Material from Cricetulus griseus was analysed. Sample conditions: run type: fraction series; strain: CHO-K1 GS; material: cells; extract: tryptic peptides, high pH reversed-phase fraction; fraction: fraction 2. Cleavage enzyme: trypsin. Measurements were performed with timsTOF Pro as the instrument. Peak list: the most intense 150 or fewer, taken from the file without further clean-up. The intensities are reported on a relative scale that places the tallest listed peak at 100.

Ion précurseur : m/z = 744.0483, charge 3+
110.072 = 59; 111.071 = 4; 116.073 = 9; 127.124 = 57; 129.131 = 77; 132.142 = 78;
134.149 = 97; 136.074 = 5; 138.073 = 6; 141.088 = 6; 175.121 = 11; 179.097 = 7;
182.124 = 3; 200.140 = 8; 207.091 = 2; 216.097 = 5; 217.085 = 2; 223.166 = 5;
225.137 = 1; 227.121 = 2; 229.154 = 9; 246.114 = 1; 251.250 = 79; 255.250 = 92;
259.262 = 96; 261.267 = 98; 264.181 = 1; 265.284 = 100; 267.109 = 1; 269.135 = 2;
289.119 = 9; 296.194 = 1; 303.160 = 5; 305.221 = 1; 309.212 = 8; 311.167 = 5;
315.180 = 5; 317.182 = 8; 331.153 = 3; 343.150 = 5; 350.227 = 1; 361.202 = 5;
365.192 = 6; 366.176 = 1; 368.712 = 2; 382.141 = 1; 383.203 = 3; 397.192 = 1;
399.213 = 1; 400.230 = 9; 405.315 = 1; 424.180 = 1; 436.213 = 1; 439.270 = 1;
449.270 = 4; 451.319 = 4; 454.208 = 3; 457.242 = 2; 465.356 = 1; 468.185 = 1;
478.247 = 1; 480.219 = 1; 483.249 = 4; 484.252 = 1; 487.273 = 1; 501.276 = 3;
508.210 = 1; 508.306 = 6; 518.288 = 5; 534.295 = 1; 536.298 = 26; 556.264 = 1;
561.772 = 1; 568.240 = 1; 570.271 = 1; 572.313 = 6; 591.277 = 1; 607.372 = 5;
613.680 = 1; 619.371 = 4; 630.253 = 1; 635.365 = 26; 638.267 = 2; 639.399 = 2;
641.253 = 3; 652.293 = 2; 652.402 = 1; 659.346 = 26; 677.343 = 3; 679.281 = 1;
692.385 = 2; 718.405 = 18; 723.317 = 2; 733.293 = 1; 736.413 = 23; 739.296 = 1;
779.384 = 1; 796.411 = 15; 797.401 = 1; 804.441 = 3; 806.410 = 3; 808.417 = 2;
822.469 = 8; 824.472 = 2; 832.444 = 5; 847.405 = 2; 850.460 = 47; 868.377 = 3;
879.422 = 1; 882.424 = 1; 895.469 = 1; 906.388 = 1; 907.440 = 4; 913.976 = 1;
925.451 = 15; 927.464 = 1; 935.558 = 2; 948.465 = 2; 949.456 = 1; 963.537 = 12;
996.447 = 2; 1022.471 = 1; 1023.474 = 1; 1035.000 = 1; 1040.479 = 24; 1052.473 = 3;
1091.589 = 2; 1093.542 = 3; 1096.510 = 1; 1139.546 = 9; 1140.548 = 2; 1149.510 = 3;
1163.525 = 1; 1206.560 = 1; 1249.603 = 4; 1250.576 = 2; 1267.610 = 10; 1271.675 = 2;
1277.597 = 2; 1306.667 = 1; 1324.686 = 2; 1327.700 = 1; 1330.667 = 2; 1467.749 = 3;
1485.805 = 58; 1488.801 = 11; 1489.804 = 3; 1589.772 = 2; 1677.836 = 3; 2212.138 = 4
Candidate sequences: {"[TMTpro]-SGSVTNIQVDEHSATPQR": "near certain, 99%"}
Molecular formula: C86[13C]7H153N27[15N]2O34
Monoisotopic mass: 2229.1310 Da
Share of listed intensity explained: 47%
Bonds covered: 15 of 17
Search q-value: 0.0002
Peak identities:
134.15  reporter
132.14  reporter
129.13  reporter
110.07  H immonium
127.12  reporter
850.46  b6
536.30  b3
659.35  y6
635.37  b4
1040.48  y9
736.41  b5
718.41  b5-H2O
796.41  y7
925.45  y8
963.54  b7
175.12  y1
1267.61  y11
1139.55  y10
400.23  y3
822.47  a6
572.31  y5
508.31  a3
832.44  b6-H2O
518.29  b3-H2O
607.37  a4
449.27  b2
907.44  y8-H2O
1249.60  y11-H2O
383.20  y3-NH3
501.28  y4
1677.84  y15-NH3
1250.58  y11-NH3
1140.55  y10 iso1
1091.59  b8
457.24  TNIQ internal
1022.47  y9-H2O
561.77  y10-NH3++
570.27  y10++
779.38  y7-NH3
882.42  y16-H2O++
1023.47  y9-H2O iso1